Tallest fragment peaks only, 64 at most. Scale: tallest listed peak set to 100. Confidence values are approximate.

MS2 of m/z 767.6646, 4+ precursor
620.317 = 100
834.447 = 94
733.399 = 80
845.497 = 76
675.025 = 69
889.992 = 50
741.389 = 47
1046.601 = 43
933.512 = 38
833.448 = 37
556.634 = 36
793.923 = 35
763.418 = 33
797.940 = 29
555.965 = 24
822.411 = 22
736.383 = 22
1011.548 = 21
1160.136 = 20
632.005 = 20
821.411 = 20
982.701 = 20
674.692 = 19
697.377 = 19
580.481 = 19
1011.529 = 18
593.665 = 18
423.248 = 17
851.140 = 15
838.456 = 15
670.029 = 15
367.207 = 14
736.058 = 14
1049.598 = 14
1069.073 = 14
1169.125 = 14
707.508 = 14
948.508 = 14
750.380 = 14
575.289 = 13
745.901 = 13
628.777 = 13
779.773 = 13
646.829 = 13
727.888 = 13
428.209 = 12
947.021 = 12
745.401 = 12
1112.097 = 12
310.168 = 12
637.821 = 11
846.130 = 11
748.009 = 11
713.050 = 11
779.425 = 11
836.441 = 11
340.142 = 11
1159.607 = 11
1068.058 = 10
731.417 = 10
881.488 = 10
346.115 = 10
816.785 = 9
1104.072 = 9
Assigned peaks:
310.168: b5++
367.207: y6++
423.248: b7++
555.965: b15+++
593.665: b16+++
620.317: y5
674.692: b18+++
733.399: y6
741.389: b13++
745.401: b20+++
763.418: prec-NH3++++
797.940: b14++
816.785: b22+++
833.448: b15++
834.447: y7
845.497: b7
881.488: b16-NH3++
889.992: b16++
933.512: y8
947.021: b17++
1011.529: b18++
1046.601: y9
1068.058: b19++
1112.097: y20++
1159.607: b21-NH3++
Potential peptides:
1. RPEVHLLPPPSEELALNELVTLTC[+57.0215]LAR, high
Formula: C136H227N37O41S
Error: -7.9 ppm
Explained intensity: 56%
Bonds covered: 12 of 26
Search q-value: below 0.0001
Measured neutral mass: 3066.629 Da
Specificity: one end was not made by the enzyme
Residues whose order the peaks leave open: R1-H5, P8-E13, T23-R27

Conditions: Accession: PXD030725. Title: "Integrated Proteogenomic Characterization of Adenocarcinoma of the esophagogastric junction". This sample is of Homo sapiens origin. Recorded for this sample: material: esophagogastric junction tissue. Protein cleavage by trypsin. MS used: autoflex.